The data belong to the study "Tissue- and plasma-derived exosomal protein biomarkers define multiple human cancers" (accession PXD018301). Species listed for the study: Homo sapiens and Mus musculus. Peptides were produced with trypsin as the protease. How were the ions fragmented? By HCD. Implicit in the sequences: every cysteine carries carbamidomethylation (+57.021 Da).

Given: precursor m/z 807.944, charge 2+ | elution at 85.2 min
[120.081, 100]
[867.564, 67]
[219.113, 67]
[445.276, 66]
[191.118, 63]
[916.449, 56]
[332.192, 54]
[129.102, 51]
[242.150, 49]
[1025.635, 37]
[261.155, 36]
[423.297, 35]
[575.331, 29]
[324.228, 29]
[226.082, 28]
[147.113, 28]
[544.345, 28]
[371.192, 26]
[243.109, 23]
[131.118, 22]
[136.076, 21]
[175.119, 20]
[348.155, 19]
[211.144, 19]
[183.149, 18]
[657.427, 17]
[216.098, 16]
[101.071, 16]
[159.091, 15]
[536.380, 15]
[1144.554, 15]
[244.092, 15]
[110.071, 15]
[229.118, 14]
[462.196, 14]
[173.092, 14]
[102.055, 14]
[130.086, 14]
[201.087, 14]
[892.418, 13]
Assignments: 147.113 [y1 +K], 261.155 [y2 +N], 332.192 [y3 +A], 445.276 [y4 +I], 544.345 [y5 +V], 657.427 [y6 +L], 867.564 [y8 +PL], 1025.635 [y10 +GT], 219.113 [b2 +FA], 348.155 [b3 +E], 462.196 [b4 +N], 129.102 [y1-H2O], 130.086 [y1-NH3], 191.118 [a2], 173.092 [internal AE-CO], 183.149 [internal PL-CO], 201.087 [internal AE], 211.144 [internal PL], 216.098 [internal EN-CO], 226.082 [internal EN-H2O], 243.109 [internal NQ], 244.092 [internal EN], 324.228 [internal PLL], 423.297 [internal PLLV], 536.380 [internal PLLVI], 101.071 [imm. Q], 102.055 [imm. E], 120.081 [imm. F]
Peptide call: FAENQGTPLLVIANK
Estimated probability: 0.99
Could also be: none in contention
Modifications: none | Formula: C73H119N19O22 | Calculated monoisotopic mass: 1613.8777 Da | Precursor neutral mass: 1613.873 Da